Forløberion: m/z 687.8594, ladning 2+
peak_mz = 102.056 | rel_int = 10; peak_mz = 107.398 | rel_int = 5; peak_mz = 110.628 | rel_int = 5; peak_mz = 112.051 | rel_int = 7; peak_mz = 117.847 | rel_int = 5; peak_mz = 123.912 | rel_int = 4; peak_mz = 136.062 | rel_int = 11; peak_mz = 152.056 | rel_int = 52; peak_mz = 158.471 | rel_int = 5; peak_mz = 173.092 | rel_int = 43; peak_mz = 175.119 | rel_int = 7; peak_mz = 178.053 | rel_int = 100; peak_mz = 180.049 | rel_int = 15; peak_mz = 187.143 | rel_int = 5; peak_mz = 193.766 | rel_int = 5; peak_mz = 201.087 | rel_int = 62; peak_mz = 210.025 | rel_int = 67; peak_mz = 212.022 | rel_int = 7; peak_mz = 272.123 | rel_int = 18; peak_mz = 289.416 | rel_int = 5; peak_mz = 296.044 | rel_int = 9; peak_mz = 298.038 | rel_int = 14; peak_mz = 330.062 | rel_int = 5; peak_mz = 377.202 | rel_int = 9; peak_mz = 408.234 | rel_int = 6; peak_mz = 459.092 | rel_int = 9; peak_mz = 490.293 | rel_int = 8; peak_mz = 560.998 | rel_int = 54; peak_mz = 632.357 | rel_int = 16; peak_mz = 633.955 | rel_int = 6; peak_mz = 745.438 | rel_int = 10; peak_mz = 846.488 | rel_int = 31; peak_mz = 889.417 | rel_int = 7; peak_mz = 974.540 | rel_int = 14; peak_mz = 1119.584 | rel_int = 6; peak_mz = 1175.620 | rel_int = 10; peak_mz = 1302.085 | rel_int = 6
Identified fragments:
* 377.20 = y3 +TEK
* 490.29 = y4 +L
* 632.36 = y6 +AA
* 745.44 = y7 +L
* 846.49 = y8 +T
* 974.54 = y9 +Q
* 201.09 = b2 +AE
* 272.12 = b3 +A
* 173.09 = a2
* 102.06 = immonium E
Call: AEAEQTLAALTEK
Estimated probability: 99%
Modifications: none
Chemical formula: C58H99N15O23
Calculated mass: 1373.7038 Da
Precursor mass error: +0.3 ppm
Intensity explained: 34%
Backbone bonds with an ion: 8 of 12
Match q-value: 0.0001
Measured neutral mass: 1373.704 Da
Residues the ladder does not order: A1-E2, T11-K13

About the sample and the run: Source organism: Escherichia coli. Sample details: strain: chi1488 (minicell-producing); material: minicells (cell poles); extract: anti-GFP pull-down of MS2-GFP-bound RNA, on-bead tryptic digest. Digestion: trypsin. The experiment used Q Exactive Plus as its mass spectrometer. Fragment peaks have been charge-reduced to 1+ wherever their charge could be determined.